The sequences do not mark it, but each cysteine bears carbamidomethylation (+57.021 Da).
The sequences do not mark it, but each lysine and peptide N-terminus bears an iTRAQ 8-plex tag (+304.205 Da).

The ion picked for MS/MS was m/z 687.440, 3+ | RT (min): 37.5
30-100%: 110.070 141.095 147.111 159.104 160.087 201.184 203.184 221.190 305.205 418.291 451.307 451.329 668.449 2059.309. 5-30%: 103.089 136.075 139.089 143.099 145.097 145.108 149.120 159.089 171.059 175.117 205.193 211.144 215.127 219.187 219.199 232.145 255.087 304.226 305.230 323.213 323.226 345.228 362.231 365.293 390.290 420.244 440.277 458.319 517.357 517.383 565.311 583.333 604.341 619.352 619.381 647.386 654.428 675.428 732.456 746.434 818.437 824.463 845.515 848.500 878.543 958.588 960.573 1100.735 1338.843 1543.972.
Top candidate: LVTGWVKPIIIGR
Probability correct: 0.99
Molecular formula: C84[13C]14H166N24[15N]2O21 | Monoisotopic mass: 2059.3131 Da | Share of listed intensity explained: 21% | Protein match: Isocitrate dehydrogenase [NADP] cytoplasmic (Idh1, O88844) | Residues: 120-132 | Species: Mus musculus | Residues the ladder does not order: T3-G4, W5-V6, P8-I10
Ion assignments:
  159.089 immonium W
  175.117 y1
  232.145 y2
  345.228 y3
  418.291 b1
  517.357 b2
  668.449 y6
  675.428 b4
  960.573 b6
  1100.735 y7
  1543.972 y11

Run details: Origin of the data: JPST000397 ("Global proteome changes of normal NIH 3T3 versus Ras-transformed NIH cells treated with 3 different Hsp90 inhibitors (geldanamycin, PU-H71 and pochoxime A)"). Derived from Mus musculus. Conditions of this sample: material: cultured fibroblast cells; time: 24 h treatment; medium: DMEM with 10% fetal bovine serum; mixed in run: normal NIH-3T3 and Ras-transformed NIH-3T3 cells treated with vehicle (DMSO), geldanamycin, PU-H71 or pochoxime A. Enzymatic digestion was performed using trypsin. The mass spectrometer was TripleTOF 5600.